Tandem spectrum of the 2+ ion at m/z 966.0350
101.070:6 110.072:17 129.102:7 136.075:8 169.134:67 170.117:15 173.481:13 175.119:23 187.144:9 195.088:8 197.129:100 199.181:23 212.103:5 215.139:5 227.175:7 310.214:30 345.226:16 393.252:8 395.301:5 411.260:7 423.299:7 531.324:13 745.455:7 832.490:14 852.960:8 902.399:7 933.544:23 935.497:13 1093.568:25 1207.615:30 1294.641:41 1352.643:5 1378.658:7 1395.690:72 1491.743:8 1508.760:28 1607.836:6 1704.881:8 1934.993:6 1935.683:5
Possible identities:
1) LIPVITSNC[Carbamidomethyl]TSK[hydroxyisobutyryl]SVAVR | 90%
PTMs: carbamidomethylation on C9 and hydroxyisobutyrylation on K12 | Share of listed intensity explained: 83% | Backbone bonds with an ion: 13 of 16 | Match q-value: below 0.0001 | Protein's organism: Mus musculus | Observed mass: 1930.055 Da | Order not shown by the fragments: S13-V14, A15-V16
Interpreted peaks: internal PV-CO 169.134; y1 175.119; internal IT-CO 187.144; internal PV 197.129; a2 199.181; internal IT 215.139; b2 227.175; internal IPV 310.214; y3 345.226; a4 395.301; internal PVIT 411.260; b4 423.299; y5 531.324; y6 745.455; y7 832.490; y15++ 852.960; y8 933.544; y9 1093.568; y10 1207.615; y11 1294.641; y12-NH3 1378.658; y12 1395.690; y13-NH3 1491.743; y13 1508.760; y14 1607.836; y15 1704.881

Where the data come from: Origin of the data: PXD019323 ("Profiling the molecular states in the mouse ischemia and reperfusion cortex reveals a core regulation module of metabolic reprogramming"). Sample source (organism): Mus musculus. Proteolytic enzyme: trypsin. MS2 spectra: HCD, acquired on Q Exactive Plus.